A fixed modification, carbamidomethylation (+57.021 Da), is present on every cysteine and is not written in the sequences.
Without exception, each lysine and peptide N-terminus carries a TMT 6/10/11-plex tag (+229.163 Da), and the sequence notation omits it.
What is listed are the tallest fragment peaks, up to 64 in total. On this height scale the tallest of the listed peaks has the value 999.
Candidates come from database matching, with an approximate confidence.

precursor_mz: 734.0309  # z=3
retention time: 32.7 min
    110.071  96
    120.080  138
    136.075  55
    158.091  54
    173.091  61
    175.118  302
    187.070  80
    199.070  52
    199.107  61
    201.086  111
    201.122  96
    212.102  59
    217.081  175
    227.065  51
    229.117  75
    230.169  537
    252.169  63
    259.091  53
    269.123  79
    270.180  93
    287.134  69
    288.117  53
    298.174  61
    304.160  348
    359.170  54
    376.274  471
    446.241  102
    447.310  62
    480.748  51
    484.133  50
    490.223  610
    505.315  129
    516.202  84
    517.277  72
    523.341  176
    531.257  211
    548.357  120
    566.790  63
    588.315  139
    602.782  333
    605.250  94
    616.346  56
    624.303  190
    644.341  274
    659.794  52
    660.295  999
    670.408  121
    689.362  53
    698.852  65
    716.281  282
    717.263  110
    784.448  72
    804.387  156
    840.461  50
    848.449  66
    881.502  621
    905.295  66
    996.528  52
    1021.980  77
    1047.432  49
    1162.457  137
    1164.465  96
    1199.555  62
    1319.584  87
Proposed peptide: SEAATDREDDPNFFK
Confidence in the match: 99%
Modifications: only the fixed ones
Elemental formula: C90[13C]8H148N22[15N]2O33
Theoretical neutral mass: 2199.0850 Da
Share of listed intensity explained: 47%
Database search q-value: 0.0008
Measured neutral mass: 2199.071 Da
Cleavage: one end was not made by the enzyme
Residues whose order the peaks leave open: S1-E2, E8-D9
Peak labels: y_1 (376.274), y_2 (523.341), y_3 (670.408), y_4 (784.448), y_5 (881.502), y_6 (996.528), y_9^2+ (698.852), b_2 (446.241), b_3 (517.277), b_4 (588.315), b_5 (689.362), b_6 (804.387), b_7^2+ (480.748), b_9^2+ (602.782), b_10 (1319.584), b_10^2+ (660.295), int(ATD) (288.117), int(PNF) (359.170), int(DRED) (516.202), imm. F (120.080), tag ion (230.169)

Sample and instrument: The protease used was trypsin. Fragmentation was carried out by HCD.